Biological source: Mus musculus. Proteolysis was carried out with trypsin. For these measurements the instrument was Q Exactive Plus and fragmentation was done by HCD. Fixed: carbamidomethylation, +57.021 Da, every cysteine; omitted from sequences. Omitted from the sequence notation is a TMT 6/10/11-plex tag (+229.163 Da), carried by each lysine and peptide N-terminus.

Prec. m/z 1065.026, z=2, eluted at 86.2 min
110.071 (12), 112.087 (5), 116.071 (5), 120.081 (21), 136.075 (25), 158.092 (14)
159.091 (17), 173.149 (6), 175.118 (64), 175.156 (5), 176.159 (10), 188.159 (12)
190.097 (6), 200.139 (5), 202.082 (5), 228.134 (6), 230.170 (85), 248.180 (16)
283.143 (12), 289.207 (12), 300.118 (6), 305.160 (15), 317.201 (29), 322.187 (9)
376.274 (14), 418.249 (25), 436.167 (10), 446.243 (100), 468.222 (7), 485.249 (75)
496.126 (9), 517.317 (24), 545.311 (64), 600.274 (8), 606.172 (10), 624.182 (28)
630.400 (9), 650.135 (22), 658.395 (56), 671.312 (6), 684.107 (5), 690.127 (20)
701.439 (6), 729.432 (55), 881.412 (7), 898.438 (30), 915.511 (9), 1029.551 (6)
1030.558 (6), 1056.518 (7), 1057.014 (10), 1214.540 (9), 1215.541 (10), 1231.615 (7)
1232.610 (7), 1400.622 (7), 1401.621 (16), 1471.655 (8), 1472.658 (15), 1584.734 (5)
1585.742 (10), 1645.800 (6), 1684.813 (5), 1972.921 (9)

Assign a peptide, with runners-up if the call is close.
- SEVLAWNSDNLADYFR (99%)

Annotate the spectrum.
imm. R-NH3 at 112.087, imm. F at 120.081, imm. Y at 136.075, y1-NH3 at 158.092, imm. W at 159.091, y1 at 175.118, int NL-CO at 200.139, int NS at 202.082, int NL at 228.134, tag ion at 230.170, a1 at 289.207, y2-NH3 at 305.160, b1 at 317.201, y2 at 322.187, a2 at 418.249, b2 at 446.243, y3-NH3 at 468.222, y3 at 485.249, a3 at 517.317, b3 at 545.311, y4 at 600.274, a4 at 630.400, b4 at 658.395, y5 at 671.312, a5 at 701.439, b5 at 729.432, y7-NH3 at 881.412, y7 at 898.438, b6 at 915.511, b7 at 1029.551, b7 isotope at 1030.558, p-NH3++ at 1056.518, p-NH3++ isotope at 1057.014, y10 at 1214.540, y10 isotope at 1215.541, b9 at 1231.615, b9 isotope at 1232.610, y11 at 1400.622, y12 at 1471.655, y13 at 1584.734

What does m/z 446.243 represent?
What appears at m/z 446.243 is b2, namely the first 2 residues (SE), charge 1+.

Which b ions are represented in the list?
b1, b2, b3, b4, b5, b6, b7 and b9.

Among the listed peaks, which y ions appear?
y1, y2, y3, y4, y5, y7, y10, y11, y12 and y13.

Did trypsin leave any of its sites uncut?
There are none.